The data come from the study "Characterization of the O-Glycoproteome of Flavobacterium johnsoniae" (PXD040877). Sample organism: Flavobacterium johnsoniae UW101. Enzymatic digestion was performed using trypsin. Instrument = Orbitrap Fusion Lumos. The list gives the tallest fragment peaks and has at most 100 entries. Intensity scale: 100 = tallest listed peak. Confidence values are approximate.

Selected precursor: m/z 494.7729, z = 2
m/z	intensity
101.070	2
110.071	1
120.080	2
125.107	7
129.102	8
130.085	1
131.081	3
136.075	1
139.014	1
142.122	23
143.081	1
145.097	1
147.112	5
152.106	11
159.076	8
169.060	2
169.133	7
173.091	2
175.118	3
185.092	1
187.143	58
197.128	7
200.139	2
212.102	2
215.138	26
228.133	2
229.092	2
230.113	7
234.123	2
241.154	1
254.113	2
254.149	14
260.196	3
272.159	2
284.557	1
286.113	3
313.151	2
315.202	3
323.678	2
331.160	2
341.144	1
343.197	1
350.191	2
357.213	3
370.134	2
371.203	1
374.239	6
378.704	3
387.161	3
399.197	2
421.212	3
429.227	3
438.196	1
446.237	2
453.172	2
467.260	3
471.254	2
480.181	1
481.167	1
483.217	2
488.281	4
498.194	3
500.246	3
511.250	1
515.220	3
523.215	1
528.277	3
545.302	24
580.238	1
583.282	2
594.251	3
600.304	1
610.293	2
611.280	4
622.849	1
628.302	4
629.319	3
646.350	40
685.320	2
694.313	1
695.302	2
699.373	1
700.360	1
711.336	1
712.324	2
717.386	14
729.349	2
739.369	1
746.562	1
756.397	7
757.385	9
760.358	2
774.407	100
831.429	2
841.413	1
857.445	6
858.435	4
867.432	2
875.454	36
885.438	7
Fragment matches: 147.112 (y1); 260.196 (y2); 374.239 (y3); 488.281 (y4); 545.302 (y5); 646.350 (y6); 323.678 (y6^2+); 717.386 (y7); 774.407 (y8); 875.454 (y9); 215.138 (b2); 272.159 (b3); 343.197 (b4); 729.349 (b8); 129.102 (y1-18); 130.085 (y1-17); 357.213 (y3-17); 471.254 (y4-17); 528.277 (y5-17); 629.319 (y6-17); 699.373 (y7-18); 700.360 (y7-17); 350.191 (y7-18^2+); 756.397 (y8-18); 757.385 (y8-17); 378.704 (y8-18^2+); 857.445 (y9-18); 858.435 (y9-17); 429.227 (y9-18^2+); 197.128 (b2-18); 254.149 (b3-18); 711.336 (b8-18); 712.324 (b8-17); 187.143 (a2); 315.202 (a4); 131.081 (internal TG-28); 145.097 (internal AT-28); 159.076 (internal TG); 173.091 (internal AT); 200.139 (internal NL-28); 212.102 (internal TGA-18); 228.133 (internal NL); 229.092 (internal NN); 230.113 (internal TGA); 286.113 (internal GNN); 331.160 (internal TGAT); 387.161 (internal TGNN); 399.197 (internal GNNL)
Peptide: LTGATGNNLK, secure, 99%
Modifications: none
Chemical formula: C41H73N13O15
Precursor mass error: -3.7 ppm
Backbone bonds with an ion: 9 of 9